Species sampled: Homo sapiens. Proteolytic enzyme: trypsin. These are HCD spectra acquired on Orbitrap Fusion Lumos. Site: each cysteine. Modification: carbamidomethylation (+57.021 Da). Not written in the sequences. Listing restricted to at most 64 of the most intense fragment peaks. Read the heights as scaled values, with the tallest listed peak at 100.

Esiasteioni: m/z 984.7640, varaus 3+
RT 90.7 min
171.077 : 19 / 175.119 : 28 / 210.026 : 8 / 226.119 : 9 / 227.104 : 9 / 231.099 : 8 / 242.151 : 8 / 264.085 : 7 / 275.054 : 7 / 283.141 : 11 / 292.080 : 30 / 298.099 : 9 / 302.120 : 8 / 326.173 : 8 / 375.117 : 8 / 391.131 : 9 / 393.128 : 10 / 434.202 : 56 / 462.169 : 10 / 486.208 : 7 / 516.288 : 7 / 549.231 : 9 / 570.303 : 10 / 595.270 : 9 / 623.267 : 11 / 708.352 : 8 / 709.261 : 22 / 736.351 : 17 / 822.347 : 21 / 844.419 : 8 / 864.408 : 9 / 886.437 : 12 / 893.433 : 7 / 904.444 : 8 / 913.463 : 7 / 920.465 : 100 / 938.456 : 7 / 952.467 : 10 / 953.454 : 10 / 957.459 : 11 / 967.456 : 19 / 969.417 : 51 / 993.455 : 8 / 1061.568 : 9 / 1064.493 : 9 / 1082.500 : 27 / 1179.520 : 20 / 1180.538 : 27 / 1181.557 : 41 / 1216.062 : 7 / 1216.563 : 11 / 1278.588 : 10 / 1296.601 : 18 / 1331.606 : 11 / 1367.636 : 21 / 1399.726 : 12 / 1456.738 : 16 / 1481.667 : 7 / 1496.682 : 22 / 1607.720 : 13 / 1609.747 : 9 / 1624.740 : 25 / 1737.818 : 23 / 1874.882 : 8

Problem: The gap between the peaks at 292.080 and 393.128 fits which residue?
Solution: Delta = 101.048; match: threonine (T) (residue mass 101.048).

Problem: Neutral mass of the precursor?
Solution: 2951.270 Da [(m/z − 1.00728) × 3].

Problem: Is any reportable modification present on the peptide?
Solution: No reportable modification.

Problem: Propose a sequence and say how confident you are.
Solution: MCTEAPEVCHLQEADVIFLCDGSDR
Estimated confidence: very strong

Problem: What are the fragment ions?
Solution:
y4	434.202
y8	969.417
y10	1181.557
b2	292.080
y1	175.119
y20^2+	1180.538
y9	1082.500
y14	1624.740
y15	1737.818
y6	709.261
y13	1496.682
y7	822.347
y12	1367.636
y11	1296.601
int(PEVCHL)	736.351
y14-17	1607.720
y21^2+ iso1	1216.563
int(PEVCH)	623.267
b3	393.128
y11-18	1278.588
int(CTEA)	462.169
y5	549.231
int(PE)	227.104
y9-18	1064.493
int(CH)	298.099
int(CTE)	391.131
y16	1874.882
int(TE)	231.099
int(PEV)	326.173
int(LQ)	242.151
b3-18	375.117
a2	264.085
y21^2+	1216.062
int(PEVC)	486.208

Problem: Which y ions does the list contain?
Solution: y1, y4, y5, y6, y7, y8, y9, y10, y11, y12, y13, y14, y15, y16, y20 and y21.

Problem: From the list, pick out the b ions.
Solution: b2 and b3.

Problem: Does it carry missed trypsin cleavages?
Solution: Zero missed sites.